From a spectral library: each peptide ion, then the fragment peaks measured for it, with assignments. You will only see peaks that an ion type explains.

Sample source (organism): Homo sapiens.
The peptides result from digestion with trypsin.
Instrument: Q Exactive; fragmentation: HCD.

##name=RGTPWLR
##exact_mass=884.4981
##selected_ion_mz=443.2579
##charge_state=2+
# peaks
m/z 112.0873 I 14 "Imm-R-NH3"
m/z 157.1087 I 10 "y1-H2O"
m/z 158.0926 I 22 "y1-NH3"
m/z 175.1193 I 100 "y1"
m/z 315.1782 I 9 "b3"
m/z 434.7440 I 33 "parent-NH3++"
m/z 571.3329 I 12 "y4"
m/z 598.3101 I 21 "b5"
m/z 683.4020 I 15 "a6"
m/z 711.3959 I 13 "b6"
m/z 729.4073 I 14 "y6"
$$$$
Estimated confidence: fairly confident

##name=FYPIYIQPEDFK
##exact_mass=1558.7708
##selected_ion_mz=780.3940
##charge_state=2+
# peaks
m/z 101.0712 I 4 "Imm-Q"
m/z 120.0809 I 51 "Imm-F"
m/z 129.1024 I 9 "y1-H2O"
m/z 130.0864 I 4 "y1-NH3"
m/z 136.0758 I 62 "Imm-Y"
m/z 147.1130 I 8 "y1"
m/z 183.1493 I 100 "int(PI-CO)"
m/z 211.1442 I 59 "int(PI)"
m/z 242.1500 I 3 "int(IQ)"
m/z 277.1544 I 8 "y2-NH3"
m/z 283.1441 I 53 "a2"
m/z 294.1814 I 23 "y2"
m/z 311.1392 I 18 "b2"
m/z 342.1297 I 9 "int(PED)"
m/z 374.2075 I 33 "int(YPI)"
m/z 405.2131 I 7 "int(YIQ)"
m/z 408.1920 I 5 "b3"
m/z 409.2076 I 6 "y3"
m/z 487.2921 I 6 "int(PIYI)"
m/z 489.1979 I 3 "int(PEDF)"
m/z 615.3502 I 8 "int(PIYIQ)"
m/z 617.2916 I 4 "y5-H2O"
m/z 625.3278 I 9 "y10++"
m/z 635.3039 I 52 "y5"
m/z 745.3531 I 7 "y6-H2O"
m/z 746.3389 I 17 "y6-NH3"
m/z 763.3631 I 8 "y6"
m/z 876.4468 I 17 "y7"
m/z 1039.5095 I 42 "y8"
m/z 1152.5931 I 8 "y9"
m/z 1249.6461 I 16 "y10"
$$$$
Estimated confidence: confident